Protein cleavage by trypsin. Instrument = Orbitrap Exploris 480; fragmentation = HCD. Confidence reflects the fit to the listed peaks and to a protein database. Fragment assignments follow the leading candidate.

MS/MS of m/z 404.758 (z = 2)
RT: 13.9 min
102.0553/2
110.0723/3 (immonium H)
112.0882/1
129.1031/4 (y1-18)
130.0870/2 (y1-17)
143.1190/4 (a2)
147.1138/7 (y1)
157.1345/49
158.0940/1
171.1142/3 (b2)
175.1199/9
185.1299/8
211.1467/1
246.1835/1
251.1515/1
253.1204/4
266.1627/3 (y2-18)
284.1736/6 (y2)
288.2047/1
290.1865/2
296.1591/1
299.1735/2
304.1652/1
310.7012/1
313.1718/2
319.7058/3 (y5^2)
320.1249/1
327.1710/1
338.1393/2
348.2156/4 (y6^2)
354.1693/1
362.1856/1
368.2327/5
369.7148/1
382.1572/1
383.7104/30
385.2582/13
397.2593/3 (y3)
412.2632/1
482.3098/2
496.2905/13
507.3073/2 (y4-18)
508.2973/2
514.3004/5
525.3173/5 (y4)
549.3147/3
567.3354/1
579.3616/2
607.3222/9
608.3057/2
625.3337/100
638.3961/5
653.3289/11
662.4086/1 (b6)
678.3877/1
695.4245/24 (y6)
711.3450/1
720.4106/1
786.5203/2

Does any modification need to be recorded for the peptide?
Modifications to report: none.

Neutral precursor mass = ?
807.501 Da; that is (m/z − 1.00728) times 2.

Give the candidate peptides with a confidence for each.
1. LGLQLHK | 99%